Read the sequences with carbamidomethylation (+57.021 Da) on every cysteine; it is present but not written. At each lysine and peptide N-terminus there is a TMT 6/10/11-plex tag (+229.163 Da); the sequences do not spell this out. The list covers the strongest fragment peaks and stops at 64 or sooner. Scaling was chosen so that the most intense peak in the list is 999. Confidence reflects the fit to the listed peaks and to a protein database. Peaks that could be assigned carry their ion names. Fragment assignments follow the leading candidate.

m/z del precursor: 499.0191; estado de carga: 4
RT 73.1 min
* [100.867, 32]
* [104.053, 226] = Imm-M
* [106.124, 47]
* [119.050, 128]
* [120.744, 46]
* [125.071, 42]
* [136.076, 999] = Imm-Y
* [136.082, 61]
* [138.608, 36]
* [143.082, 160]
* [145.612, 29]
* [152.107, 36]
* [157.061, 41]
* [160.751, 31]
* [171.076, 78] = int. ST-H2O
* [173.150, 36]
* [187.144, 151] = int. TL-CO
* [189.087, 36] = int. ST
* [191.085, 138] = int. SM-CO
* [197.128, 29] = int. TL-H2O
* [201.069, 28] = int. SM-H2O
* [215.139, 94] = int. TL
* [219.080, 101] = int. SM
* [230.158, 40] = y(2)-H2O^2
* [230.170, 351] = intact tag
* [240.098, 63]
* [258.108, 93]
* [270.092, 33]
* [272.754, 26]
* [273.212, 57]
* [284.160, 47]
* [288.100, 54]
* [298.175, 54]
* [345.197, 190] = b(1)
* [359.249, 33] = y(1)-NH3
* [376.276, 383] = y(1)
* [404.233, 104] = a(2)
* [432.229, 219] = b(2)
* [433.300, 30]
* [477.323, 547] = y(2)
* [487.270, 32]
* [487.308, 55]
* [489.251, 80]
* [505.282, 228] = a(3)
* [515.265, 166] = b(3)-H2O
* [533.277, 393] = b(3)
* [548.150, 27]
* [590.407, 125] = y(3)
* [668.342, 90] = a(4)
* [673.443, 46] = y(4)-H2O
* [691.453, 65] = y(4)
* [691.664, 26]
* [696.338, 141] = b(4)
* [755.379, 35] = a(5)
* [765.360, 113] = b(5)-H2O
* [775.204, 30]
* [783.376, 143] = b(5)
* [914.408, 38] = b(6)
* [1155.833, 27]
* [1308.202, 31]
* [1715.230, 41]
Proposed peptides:
1) DSTYSMSSTLTLTK: near certain
Elemental formula: C80[13C]8H147N17[15N]2O30S; Calculated monoisotopic mass: 1992.0491 Da; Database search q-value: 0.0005; Measured neutral mass: 1992.047 Da; Residues the ladder does not order: S7-L10

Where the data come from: Species sampled: Homo sapiens. Peptides were generated by digestion with trypsin. Fragmentation method: HCD.